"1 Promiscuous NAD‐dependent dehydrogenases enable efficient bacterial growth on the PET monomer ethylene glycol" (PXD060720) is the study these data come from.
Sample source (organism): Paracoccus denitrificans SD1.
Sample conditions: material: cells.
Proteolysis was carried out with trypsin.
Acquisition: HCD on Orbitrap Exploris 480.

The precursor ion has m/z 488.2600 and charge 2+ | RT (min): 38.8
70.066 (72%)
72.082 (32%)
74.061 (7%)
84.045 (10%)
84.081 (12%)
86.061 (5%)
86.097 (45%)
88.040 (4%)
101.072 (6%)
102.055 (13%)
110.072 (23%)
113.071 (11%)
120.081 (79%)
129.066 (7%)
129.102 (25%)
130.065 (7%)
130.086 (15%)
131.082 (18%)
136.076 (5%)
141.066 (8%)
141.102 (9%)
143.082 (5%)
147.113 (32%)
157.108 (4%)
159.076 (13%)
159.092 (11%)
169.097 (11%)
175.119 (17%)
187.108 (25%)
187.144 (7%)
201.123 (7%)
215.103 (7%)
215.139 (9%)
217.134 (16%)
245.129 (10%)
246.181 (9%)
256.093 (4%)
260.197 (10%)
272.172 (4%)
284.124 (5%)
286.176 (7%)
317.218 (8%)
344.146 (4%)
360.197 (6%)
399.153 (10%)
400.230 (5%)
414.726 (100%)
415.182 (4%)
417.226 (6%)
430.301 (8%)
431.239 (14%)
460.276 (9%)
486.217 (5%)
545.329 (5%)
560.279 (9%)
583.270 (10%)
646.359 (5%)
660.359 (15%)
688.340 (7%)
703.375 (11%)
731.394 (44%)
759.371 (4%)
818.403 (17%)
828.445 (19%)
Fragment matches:
- 70.066: imm P
- 72.082: imm V
- 84.081: imm K-NH3
- 86.097: imm L/I
- 88.040: imm D
- 120.081: imm F
- 129.102: y(1)-H2O
- 130.086: y(1)-NH3
- 141.102: int(PA-CO)
- 147.113: y(1)
- 169.097: int(PA)
- 217.134: a(2)
- 245.129: b(2)
- 246.181: y(2)
- 284.124: int(PAD)
- 317.218: y(3)
- 344.146: int(DDI)
- 399.153: int(PADD)
- 414.726: y(8)++
- 415.182: int(ADDI)
- 430.301: y(4)
- 545.329: y(5)
- 583.270: int(PADDIA)
- 660.359: y(6)
- 731.394: y(7)
- 828.445: y(8)
Proposed peptides: {"FPADDIAVK": "high, 99%"}
Precursor mass error: -1.9 ppm | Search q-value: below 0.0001 | Protein match: Periplasmic binding protein (Pden_1362, A1B1R9) | Precursor neutral mass: 974.505 Da | Order not shown by the fragments: none
Looks chimeric with: GTDGWAELK, 2+, precursor 488.74. Ions: b(2) 159.076, y(2) 260.197, y(4) 460.276, y(5) 646.359, y(6) 703.375, y(7) 818.403